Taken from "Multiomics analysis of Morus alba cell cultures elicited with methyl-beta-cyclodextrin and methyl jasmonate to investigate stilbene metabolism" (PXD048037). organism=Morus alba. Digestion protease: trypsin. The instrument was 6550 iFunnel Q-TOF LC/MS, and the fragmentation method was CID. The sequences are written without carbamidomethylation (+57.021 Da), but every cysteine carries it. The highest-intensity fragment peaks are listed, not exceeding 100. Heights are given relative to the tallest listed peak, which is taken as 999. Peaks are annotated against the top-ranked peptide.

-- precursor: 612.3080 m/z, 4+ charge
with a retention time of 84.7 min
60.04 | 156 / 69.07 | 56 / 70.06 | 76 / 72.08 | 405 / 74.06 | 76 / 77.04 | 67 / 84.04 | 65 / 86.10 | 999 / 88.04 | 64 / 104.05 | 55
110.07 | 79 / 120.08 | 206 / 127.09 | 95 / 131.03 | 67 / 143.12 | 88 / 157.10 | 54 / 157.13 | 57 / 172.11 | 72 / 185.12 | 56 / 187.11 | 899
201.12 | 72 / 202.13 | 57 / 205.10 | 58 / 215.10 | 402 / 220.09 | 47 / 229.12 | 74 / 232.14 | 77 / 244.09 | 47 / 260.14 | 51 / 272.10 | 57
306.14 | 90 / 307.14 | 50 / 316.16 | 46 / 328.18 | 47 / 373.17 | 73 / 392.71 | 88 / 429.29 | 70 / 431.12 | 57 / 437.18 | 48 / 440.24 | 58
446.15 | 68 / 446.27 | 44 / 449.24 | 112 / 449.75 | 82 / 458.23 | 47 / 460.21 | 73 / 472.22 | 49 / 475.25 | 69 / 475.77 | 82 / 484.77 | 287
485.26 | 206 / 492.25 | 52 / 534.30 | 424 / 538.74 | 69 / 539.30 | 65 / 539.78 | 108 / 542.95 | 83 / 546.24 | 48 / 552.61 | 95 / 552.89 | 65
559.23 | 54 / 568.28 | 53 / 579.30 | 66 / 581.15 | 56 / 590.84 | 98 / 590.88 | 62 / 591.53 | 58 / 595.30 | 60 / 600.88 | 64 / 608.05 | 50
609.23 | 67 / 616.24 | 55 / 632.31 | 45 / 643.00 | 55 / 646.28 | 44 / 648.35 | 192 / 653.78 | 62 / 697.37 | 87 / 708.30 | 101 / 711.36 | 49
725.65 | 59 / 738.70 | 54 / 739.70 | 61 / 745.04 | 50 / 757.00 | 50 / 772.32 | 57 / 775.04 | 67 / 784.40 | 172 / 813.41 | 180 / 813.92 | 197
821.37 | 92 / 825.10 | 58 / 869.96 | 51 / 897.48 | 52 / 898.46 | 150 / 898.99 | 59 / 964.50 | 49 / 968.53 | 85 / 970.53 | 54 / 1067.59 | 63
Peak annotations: 232.14: y2 +GR; 446.27: y4 +TL; 697.37: y7 +GGH; 784.40: y8 +S; 392.71: y8++; 897.48: y9 +L; 449.24: y9++; 968.53: y10 +A; 484.77: y10++; 1067.59: y11 +V; 534.30: y11++; 590.84: y12++ +I; 648.35: y13++ +D; 475.25: y14+++ +Q; 813.41: y16++ +SD; 869.96: y17++ +L; 898.46: y18++ +G; 643.00: y19+++ +M; 215.10: b2 +DV; 708.30: b7; 821.37: b8 +L; 440.24: y9-H2O++; 475.77: y10-H2O++; 88.04: a1; 187.11: a2; 608.05: parent-NH3++++; 205.10: int. FG; 229.12: int. DI; 244.09: int. DQ; 306.14: int. FGT; 437.18: int. FGTM; 446.15: int. SDQD; 60.04: imm(S); 72.08: imm(V); 84.04: imm(Q-NH3); 86.10: imm(L/I); 104.05: imm(M); 110.07: imm(H); 120.08: imm(F); 813.92: y16++ isotope
Likeliest peptide: DVFGTMGLSDQDIVALSGGHTLGR
Confidence in the match: confident, 99%
Also possible: -
Mods: none; Elemental formula: C104H168N30O36S; Theoretical neutral mass: 2445.1958 Da; Precursor error: +2.9 ppm; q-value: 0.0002